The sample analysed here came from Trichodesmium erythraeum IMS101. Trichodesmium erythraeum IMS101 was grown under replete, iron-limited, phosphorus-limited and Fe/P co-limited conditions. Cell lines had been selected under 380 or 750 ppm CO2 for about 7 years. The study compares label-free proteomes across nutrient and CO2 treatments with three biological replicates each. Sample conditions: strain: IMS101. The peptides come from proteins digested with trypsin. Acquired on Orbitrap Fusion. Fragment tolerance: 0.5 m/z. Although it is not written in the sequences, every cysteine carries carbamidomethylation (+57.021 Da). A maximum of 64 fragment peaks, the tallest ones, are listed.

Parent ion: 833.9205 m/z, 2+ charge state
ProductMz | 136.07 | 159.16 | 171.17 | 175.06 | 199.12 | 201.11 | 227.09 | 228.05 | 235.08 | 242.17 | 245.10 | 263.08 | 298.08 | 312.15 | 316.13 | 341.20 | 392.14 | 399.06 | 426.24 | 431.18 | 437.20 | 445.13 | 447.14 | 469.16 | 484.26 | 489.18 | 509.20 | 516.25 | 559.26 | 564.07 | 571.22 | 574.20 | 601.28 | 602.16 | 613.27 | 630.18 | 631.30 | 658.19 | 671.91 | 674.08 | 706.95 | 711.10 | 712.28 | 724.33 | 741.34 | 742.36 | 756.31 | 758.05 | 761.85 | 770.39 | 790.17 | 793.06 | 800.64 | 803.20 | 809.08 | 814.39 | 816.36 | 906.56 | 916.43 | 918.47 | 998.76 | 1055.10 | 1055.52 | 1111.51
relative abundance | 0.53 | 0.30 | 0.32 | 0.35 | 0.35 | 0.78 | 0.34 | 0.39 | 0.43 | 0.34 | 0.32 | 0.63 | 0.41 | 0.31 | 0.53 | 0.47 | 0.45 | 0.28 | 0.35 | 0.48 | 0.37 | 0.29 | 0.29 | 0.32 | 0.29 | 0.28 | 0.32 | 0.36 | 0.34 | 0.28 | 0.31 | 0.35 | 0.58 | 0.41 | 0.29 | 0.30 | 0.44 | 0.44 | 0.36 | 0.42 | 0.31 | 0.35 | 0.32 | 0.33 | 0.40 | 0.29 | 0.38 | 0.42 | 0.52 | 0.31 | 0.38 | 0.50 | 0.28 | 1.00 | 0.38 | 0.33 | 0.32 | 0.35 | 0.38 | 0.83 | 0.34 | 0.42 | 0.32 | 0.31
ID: FDEAEAVFQQLIEK (90%)
Mass error: +0.9 ppm | Bonds covered: 3 of 13 | Protein: Tetratricopeptide TPR_2 (Tery_2266, Q112T0) | Measured neutral mass: 1665.826 Da | Residues whose order the peaks leave open: F1-D2, A4-Q9, Q10-K14
What each peak is: 235.08 a2 | 263.08 b2 | 392.14 b3 | 445.13 b4-H2O | 484.26 y4-H2O | 564.07 a5 | 613.27 y5-NH3 | 630.18 y5